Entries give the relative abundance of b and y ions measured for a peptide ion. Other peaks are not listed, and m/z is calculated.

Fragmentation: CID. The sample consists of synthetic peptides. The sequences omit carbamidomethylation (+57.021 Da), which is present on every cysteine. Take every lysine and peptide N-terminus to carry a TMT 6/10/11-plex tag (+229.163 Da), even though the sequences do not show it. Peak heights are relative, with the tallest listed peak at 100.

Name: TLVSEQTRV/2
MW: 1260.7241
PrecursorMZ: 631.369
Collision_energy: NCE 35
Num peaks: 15
274.187 3 y2
331.218 25 b1
375.235 3 y3
409.722 1 y7 2+
444.302 42 b2
466.264 3 y8 2+
503.294 54 y4
543.370 65 b3
572.830 100 b8 2+
719.368 44 y6
759.445 65 b5
818.437 36 y7
887.504 36 b6
931.521 38 y8
988.551 16 b7

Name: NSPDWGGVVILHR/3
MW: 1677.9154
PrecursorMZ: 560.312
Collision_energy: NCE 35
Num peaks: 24
175.119 5 y1
213.135 3 y3 2+
269.677 4 y4 2+
312.178 19 y2
319.211 22 y5 2+
344.213 2 b1
397.256 16 y7 2+
425.262 67 y3
431.245 9 b2
528.298 1 b3
538.346 81 y4
624.846 1 y11 2+
637.414 100 y5
643.325 60 b4
736.483 8 y6
752.909 9 b12 2+
793.504 17 y7
829.404 14 b5
850.526 21 y8
886.426 12 b6
943.447 53 b7
1036.605 1 y9
1042.516 24 b8
1141.584 7 b9

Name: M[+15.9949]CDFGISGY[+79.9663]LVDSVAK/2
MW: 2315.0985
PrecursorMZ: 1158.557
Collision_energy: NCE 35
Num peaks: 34
376.276 18 y1
377.206 5 b1
447.313 20 y2
537.236 2 b2
546.381 4 y3
602.315 2 y8 2+
633.413 100 y4
652.263 35 b3
730.884 5 y11 2+
748.440 23 y5
799.332 9 b4
832.929 2 y13 2+
847.509 11 y6
856.353 10 b5
890.442 1 y14 2+
960.593 11 y7
969.437 36 b6
1056.469 9 b7
1113.491 10 b8
1203.622 6 y8
1260.644 17 y9
1347.676 39 y10
1356.520 8 b9
1460.760 8 y11
1469.604 4 b10
1517.781 18 y12
1568.673 12 b11
1664.850 64 y13
1683.700 51 b12
1770.732 1 b13
1779.877 6 y14
1869.800 2 b14
1939.907 4 y15
1940.837 13 b15

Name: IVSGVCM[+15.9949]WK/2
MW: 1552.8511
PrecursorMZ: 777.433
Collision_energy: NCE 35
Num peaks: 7
343.254 100 b1
442.323 100 b2
529.355 50 b3
685.445 50 b5
869.421 50 y4
1112.543 100 y7
1211.611 100 y8